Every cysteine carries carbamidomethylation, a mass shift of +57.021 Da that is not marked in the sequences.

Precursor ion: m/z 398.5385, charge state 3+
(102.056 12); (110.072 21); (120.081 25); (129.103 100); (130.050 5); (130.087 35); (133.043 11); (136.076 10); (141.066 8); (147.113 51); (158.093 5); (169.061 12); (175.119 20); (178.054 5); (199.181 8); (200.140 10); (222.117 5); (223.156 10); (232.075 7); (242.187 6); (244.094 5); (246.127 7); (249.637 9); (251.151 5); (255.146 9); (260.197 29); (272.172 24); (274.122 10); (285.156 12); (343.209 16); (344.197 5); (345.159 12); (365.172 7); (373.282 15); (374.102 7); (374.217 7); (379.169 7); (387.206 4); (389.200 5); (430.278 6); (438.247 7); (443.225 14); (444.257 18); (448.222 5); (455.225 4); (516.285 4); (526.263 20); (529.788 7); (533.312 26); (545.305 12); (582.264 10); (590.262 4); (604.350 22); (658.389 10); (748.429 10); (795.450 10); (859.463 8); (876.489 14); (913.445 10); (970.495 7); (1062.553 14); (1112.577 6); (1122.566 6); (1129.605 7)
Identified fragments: 129.103 y1-H2O, 130.087 y1-NH3, 133.043 imm C(cam), 147.113 y1, 200.140 b2, 222.117 b4(2+), 242.187 y2-H2O, 260.197 y2, 345.159 internal-ACL, 373.282 y3, 387.206 internal-CLL, 443.225 b4, 516.285 y4-NH3, 526.263 b5-CH4SO, 533.312 y4, 590.262 b5, 604.350 y5, 1122.566 y9
Peptide: AKQDM[Oxidation]ACLLK (0.99)
Molecular formula: C49H88N14O16S2
Explained intensity: 45%
Observed mass: 1192.594 Da
Order not fixed by the main ion series: Q3-D4

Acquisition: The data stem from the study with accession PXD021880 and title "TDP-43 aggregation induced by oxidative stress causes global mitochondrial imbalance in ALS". Derived from Mus musculus. The protease here was trypsin. The spectra were recorded on Q Exactive HF. The software merged each recognised isotope cluster into one peak at charge 1.